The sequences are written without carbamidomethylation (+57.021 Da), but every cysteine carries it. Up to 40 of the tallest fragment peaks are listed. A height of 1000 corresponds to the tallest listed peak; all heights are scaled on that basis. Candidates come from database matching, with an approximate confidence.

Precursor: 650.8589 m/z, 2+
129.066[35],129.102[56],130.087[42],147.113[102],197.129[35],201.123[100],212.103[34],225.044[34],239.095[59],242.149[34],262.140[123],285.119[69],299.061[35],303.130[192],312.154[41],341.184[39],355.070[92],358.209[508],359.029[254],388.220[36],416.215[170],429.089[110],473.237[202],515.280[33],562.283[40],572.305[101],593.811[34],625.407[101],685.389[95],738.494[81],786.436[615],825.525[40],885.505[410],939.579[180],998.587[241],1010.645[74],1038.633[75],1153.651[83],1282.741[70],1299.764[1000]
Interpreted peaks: {"147.113": "y_1 +K", "358.209": "y_3 +PN", "473.237": "y_4 +D", "572.305": "y_5 +V", "685.389": "y_6 +L", "786.436": "y_7 +T", "885.505": "y_8 +V", "998.587": "y_9 +L", "303.130": "b_3 +SSQ", "416.215": "b_4 +L", "515.280": "b_5 +V", "129.102": "y_1-H2O", "130.087": "y_1-NH3", "341.184": "y_3-NH3", "285.119": "b_3-H2O", "388.220": "a_4", "201.123": "internal VT", "212.103": "internal PN", "242.149": "internal QL", "312.154": "internal VDP"}
Best hit: SSQLVTLVDPNK (99%)
Modified residues: none
Molecular formula: C56H97N15O20
Calculated monoisotopic mass: 1299.7034 Da
Matched intensity: 55%
Bond coverage: 8 of 11
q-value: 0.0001
From protein: NADH-cytochrome b5 reductase (LOC113508463, A0A7E5X2B7)
Taxon: Trichoplusia ni
Precursor neutral mass: 1299.703 Da
Stretches of unproven order: S1-Q3, P10-N11

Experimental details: The study's record names Spodoptera frugiperda and Trichoplusia ni. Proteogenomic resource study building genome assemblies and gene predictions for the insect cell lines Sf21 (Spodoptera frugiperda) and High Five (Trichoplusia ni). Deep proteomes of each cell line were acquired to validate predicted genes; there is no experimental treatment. Sample details: strain: High Five; material: cells; extract: tryptic peptides, high pH reversed-phase prefractionated; method: MaxQuant Andromeda peak list, HCD FTMS. Proteins were subjected to digestion with trypsin. Fragments with a clear isotope pattern were recalculated as singly charged ions.